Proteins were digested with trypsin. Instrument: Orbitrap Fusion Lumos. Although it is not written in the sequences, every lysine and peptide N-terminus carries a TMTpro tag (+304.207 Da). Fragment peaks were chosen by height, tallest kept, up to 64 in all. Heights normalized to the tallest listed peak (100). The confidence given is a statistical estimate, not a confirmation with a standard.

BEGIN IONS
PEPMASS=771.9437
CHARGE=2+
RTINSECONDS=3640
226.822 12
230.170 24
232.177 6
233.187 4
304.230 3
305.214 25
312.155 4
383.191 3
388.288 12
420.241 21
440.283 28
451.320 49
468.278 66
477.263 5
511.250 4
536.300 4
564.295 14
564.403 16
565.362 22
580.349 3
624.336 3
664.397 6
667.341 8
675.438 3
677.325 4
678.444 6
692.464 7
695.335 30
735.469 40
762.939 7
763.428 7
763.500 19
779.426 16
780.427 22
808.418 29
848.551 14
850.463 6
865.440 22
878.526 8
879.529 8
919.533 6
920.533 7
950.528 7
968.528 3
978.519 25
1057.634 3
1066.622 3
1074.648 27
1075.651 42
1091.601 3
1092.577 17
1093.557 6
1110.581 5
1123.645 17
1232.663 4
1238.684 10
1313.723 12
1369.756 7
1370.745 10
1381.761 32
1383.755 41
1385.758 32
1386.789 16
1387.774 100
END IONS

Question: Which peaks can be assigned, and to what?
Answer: 451.320 y1 +K; 565.362 y2 +N; 678.444 y3 +L; 735.469 y4 +G; 848.551 y5 +I; 1066.622 y7 +SM; 1123.645 y8 +G; 420.241 b1 +D; 477.263 b2 +G; 564.295 b3 +S; 695.335 b4 +M; 808.418 b5 +I; 865.440 b6 +G; 978.519 b7 +L; 1092.577 b8 +N; 677.325 b4-H2O; 536.300 a3; 667.341 a4; 780.427 a5; 950.528 a7; 762.939 p-H2O^2; 763.428 p-NH3^2; 305.214 cleaved tag

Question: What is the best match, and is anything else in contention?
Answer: DGSMIGLNK
Certainty: 0.99
Alternative assignments: n/a

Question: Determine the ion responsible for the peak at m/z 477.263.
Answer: Assignment for m/z 477.263: b2, i.e. the first 2 residues (DG), charge 1+.

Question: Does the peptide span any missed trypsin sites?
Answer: None were missed.